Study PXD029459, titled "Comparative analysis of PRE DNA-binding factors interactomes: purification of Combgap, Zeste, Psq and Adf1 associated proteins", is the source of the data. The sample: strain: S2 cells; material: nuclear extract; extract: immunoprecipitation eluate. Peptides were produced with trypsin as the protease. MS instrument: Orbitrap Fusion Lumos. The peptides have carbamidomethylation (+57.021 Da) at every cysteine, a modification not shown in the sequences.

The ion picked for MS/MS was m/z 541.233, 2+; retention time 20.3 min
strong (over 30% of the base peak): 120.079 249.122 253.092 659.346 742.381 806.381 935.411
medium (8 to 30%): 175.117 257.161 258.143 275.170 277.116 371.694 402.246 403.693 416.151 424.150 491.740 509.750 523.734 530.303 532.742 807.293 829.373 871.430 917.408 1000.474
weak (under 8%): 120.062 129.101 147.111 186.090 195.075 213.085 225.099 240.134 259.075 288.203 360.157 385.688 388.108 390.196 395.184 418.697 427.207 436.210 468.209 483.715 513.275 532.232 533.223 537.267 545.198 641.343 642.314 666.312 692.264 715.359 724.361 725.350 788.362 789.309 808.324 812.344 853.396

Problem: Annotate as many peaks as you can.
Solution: imm. F (120.079); y1-18 (129.101); y1 (147.111); a2 (225.099); b2 (253.092); y2-18 (257.161); y2-17 (258.143); y2 (275.170); y3 (390.196); b3 (416.151); y7^2 (483.715); prec-18^2 (532.232); y4 (537.267); b4 (545.198); y5 (666.312); b5 (692.264); b6 (807.293); y6-17 (812.344); y6 (829.373)

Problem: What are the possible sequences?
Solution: DHYEFDQK
Reliability: 99%
Probable co-eluting peptide: FEM(+15.99)EQNLR, charge 2, m/z 541.75; its peaks: y1 (175.117); b2 (277.116); y2 (288.203); y3 (402.246); b3 (424.150); y4 (530.303); y5 (659.346); y6 (806.381)